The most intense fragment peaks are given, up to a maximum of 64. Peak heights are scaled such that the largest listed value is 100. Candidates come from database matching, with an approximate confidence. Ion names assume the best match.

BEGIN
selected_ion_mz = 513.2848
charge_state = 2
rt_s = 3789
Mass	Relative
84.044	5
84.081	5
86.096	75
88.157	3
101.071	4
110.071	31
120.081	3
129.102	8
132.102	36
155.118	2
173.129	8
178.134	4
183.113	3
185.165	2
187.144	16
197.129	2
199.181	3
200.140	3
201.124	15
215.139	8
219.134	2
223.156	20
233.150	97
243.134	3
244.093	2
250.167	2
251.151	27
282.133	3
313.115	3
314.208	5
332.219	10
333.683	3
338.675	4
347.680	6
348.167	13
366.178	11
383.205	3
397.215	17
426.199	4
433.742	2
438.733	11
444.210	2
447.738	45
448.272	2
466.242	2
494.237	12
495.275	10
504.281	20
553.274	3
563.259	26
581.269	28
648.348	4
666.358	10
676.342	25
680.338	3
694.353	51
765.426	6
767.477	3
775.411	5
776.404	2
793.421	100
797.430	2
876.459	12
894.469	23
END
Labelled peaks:
132.10,y1
233.15,y2
332.22,y3
251.15,b2
366.18,b3
494.24,b4
581.27,b5
694.35,b6
347.68,b6(2+)
793.42,b7
397.22,b7(2+)
894.47,b8
447.74,b8(2+)
215.14,y2-H2O
314.21,y3-H2O
348.17,b3-H2O
563.26,b5-H2O
282.13,b5-H2O(2+)
676.34,b6-H2O
338.68,b6-H2O(2+)
876.46,b8-H2O
438.73,b8-H2O(2+)
223.16,a2
466.24,a4
553.27,a5
666.36,a6
765.43,a7
504.28,precursor-H2O(2+)
173.13,internal SI-CO
183.11,internal SI-H2O
201.12,internal SI
244.09,internal DQ
444.21,internal LDQS
84.04,imm Q-NH3
86.10,imm L/I
101.07,imm Q
110.07,imm H
Likeliest peptide: HLDQSIVTI (0.99)
Modifications: none
Intensity explained: 88%
Neutral mass: 1024.555 Da

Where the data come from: This sample is of Homo sapiens origin. Sample conditions: run type: fraction series; strain: SK-N-MC expressing HLA-A*02:01; material: cells; health: Ewing sarcoma; treatment: interferon gamma; dose: 100 IU/mL; time: 24 h; extract: HLA class I peptides (bb7.2 immunoprecipitation); fraction: 1. Protease: none. These are HCD spectra acquired on Orbitrap Fusion.